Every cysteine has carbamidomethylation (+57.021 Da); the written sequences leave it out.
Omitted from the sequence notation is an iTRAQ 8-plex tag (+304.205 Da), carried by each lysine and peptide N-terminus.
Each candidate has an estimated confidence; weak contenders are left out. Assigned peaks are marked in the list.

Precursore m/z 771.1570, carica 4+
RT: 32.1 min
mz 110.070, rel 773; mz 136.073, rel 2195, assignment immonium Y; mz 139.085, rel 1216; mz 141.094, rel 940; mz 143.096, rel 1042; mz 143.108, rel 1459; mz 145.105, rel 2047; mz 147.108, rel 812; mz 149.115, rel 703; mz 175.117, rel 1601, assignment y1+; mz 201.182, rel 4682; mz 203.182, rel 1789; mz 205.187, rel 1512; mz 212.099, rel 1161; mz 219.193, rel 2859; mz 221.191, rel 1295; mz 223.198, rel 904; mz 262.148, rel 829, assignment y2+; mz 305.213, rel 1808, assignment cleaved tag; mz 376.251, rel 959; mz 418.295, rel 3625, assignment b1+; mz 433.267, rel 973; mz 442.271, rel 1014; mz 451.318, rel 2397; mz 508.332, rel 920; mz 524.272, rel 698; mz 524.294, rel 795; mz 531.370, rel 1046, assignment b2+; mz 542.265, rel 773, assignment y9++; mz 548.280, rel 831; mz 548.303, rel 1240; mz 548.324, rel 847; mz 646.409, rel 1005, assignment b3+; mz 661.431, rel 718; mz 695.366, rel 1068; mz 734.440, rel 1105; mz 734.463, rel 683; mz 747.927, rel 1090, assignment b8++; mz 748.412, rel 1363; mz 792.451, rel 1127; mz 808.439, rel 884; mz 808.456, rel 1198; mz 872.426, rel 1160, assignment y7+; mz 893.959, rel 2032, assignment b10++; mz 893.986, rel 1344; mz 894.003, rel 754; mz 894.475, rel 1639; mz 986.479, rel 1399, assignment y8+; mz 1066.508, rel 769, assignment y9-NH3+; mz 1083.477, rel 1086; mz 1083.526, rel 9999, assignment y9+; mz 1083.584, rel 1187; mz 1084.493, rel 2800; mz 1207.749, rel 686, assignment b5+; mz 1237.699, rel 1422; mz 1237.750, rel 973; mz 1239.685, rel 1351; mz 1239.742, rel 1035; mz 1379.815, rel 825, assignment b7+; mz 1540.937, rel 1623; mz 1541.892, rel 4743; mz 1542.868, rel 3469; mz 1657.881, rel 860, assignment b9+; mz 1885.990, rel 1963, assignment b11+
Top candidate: IIDKEGDDYEVIPNSNFYVSR (0.99)
Modified residues: only the fixed ones
Molecular formula: C124[13C]14H213N33[15N]2O44
Precursor mass error: +2.4 ppm
Matched intensity: 34%
Bonds covered: 14 of 20
From protein: Structural maintenance of chromosomes protein (SMC4, A0ABI7WVL8)
Residues: 167-187
Order not fixed by the main ion series: K4-E5, G6-D7, S15-V19

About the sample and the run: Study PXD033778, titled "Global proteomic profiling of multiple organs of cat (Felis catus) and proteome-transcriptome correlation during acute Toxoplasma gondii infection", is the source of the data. The origin of the sample is Felis catus. Experimental condition: time: 7 days post-infection. The protease here was trypsin. Run on TripleTOF 5600.